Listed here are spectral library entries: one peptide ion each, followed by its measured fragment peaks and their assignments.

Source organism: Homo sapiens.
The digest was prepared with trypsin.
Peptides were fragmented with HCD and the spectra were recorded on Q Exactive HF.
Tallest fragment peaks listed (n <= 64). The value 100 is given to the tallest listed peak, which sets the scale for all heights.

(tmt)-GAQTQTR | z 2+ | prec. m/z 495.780
432.27[100]
230.17[39] whole tag
110.07[31]
175.12[30] y1
235.11[23]
486.29[17] b3
833.43[15]
158.09[13] y1-NH3
832.43[12]
208.84[11]
358.23[9] b2
331.22[9]
208.83[8]
587.34[8] b4
247.20[8]
835.43[8]
112.09[7] R-NH3 immonium
249.09[6]
303.22[6]
259.14[6] y2-NH3
287.19[5] b1
136.08[5]
188.16[5]
330.23[5] a2
715.39[5] b5
115.09[4]
230.18[4]
116.07[4]
516.26[4]
432.25[4]
532.26[4]
761.39[4]
203.18[3]
113.11[3]
176.16[3]
212.10[3]
375.25[3]
230.11[3]
559.34[3] a4
387.20[3] y3-NH3
167.08[3]
479.25[3]
816.40[3]
388.24[3]
283.14[3]
226.13[3]
338.17[3]
253.12[3]
569.32[3] b4-H2O
687.40[2] a5
477.82[2]
478.25[2]
110.07[2]
185.09[2]
561.30[2]
388.28[2]
816.44[2] b6
313.17[2]
431.26[2]
653.32[2]
543.31[2]
195.09[2]
405.24[2]
818.41[2]
Confidence in the match: very strong

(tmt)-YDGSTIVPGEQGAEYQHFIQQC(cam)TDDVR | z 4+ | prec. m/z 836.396
753.36[100] b5
274.19[81] y2
866.45[58] b6
735.35[55] b5-H2O
110.07[28] H immonium
652.31[27] b4
725.37[25] a5
508.26[22] b2
284.12[21] internal PGE
175.12[21] y1
965.51[20] b7
155.08[19] internal PG
838.45[19] a6
1134.52[18] y9
1281.59[18] y10
709.34[17]
848.43[16] b6-H2O
1021.44[15] y8
389.21[12] y3
412.18[11] internal PGEQ
634.30[11] b4-H2O
1418.65[10] y11
230.17[10] whole tag
565.28[10] b3
893.38[9] y7
765.32[8] y6
960.41[7]
136.08[7] Y immonium
393.23[7] b1
1004.41[7] y8-NH3
669.28[7]
359.17[7]
240.10[7] internal EQ-H2O
258.11[7] internal EQ
624.32[6] a4
822.42[6]
301.15[6]
297.12[5] internal GEQ-H2O
256.13[5]
1097.46[5]
187.07[5] internal GE
158.09[5] y1-NH3
369.14[4]
605.29[4] y5
285.13[4] internal HF
257.16[4] y2-NH3
549.23[4]
937.52[4] a7
876.35[4] y7-NH3
1244.54[4]
707.36[4]
120.08[4] F immonium
1003.43[4] y8-H2O
315.13[3] internal GEQ
540.24[3] internal PGEQGA
257.12[3] internal QQ
833.35[3]
717.34[3]
368.16[3]
752.36[3]
429.19[3] internal YQH
469.20[3] internal PGEQG
116.07[3]
257.14[3] internal HF-CO
Confidence in the match: very strong